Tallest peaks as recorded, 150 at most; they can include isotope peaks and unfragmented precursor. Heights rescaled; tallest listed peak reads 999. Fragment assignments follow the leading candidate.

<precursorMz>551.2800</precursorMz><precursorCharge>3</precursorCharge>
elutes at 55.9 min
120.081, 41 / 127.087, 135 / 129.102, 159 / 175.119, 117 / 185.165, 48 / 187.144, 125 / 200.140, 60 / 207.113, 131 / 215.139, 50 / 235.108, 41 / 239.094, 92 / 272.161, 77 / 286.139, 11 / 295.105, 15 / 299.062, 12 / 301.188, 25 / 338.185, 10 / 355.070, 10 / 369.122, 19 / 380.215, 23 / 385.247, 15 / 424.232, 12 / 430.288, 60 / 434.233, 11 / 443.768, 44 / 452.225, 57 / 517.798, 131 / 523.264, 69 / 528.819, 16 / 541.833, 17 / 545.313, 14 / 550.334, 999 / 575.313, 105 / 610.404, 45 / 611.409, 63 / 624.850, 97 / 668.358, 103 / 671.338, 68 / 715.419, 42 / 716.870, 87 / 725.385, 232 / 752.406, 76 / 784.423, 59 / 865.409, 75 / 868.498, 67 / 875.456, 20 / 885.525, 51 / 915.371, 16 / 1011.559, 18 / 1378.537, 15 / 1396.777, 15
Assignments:
y1	175.119
y6^2	380.215
y8^2	517.798
y9^2	575.313
y10^2	624.850
y11^2	668.358
y12^2	725.385
y12-17^2	716.870
imm F	120.081
Likeliest peptide: AMNSVDFKPSRPFR
Match confidence: fairly confident, 90%
Theoretical neutral mass: 1650.8300 Da
Error: -7.2 ppm
Bonds covered: 7 of 13
Protein: Actin-interacting protein 1 (unc-78, Q11176)
Organism: Caenorhabditis elegans
Neutral mass: 1650.818 Da

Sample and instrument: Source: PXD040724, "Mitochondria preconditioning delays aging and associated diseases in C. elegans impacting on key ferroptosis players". Derived from Caenorhabditis elegans. The study asks whether mild iron depletion, through frataxin silencing or the iron chelator bipyridine, protects C. elegans against hypoxia-, age- and proteotoxicity-induced neuromuscular decline, possibly by counteracting ferroptosis. Proteomics of worm lysates was used to examine the mechanism. About 4000 worms per sample lysed with a TissueLyser II, in-solution tryptic digestion, micro-SPE clean-up, LC-MS/MS on a Q Exactive. The sample: material: whole worms; extract: tryptic digest of worm lysate. The proteins were cleaved with trypsin. Measured on Q Exactive.